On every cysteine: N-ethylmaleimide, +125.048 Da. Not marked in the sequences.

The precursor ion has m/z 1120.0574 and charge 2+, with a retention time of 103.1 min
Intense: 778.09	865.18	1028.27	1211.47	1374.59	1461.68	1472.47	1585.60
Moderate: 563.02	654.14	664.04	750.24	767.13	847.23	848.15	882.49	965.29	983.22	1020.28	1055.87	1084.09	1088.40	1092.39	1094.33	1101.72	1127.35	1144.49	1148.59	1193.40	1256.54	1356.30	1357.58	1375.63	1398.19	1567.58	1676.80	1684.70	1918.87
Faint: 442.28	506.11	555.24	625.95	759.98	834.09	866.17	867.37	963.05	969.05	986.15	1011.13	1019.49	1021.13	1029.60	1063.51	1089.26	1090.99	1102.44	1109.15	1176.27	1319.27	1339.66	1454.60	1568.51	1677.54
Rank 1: DVNILVLDTEVYSNTGGQSSK
Posterior probability: 0.99
Error: -0.6 ppm
Residues whose order the peaks leave open: D1-I4, G17-Q18, S19-K21
Fragment ions: {"442.28": "b4", "506.11": "y5", "555.24": "b5", "563.02": "y6", "654.14": "b6", "664.04": "y7", "750.24": "b7-NH3", "759.98": "y8-H2O", "767.13": "b7", "778.09": "y8", "847.23": "y9-H2O", "848.15": "y9-NH3", "865.18": "y9", "866.17": "y9+i", "882.49": "b8", "965.29": "b9-H2O", "983.22": "b9", "1028.27": "y10", "1094.33": "b10-H2O", "1127.35": "y11", "1193.40": "b11-H2O", "1211.47": "b11", "1256.54": "y12", "1357.58": "y13 or b12-NH3", "1374.59": "b12", "1375.63": "b12+i", "1461.68": "b13", "1472.47": "y14", "1567.58": "y15-H2O", "1585.60": "y15", "1676.80": "b15", "1684.70": "y16", "1918.87": "b18"}

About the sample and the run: Proteolysis: trypsin. Tandem mass spectra were obtained on Orbitrap Fusion Lumos by means of CID fragmentation. MS2 resolution: low (0.5 m/z tolerance).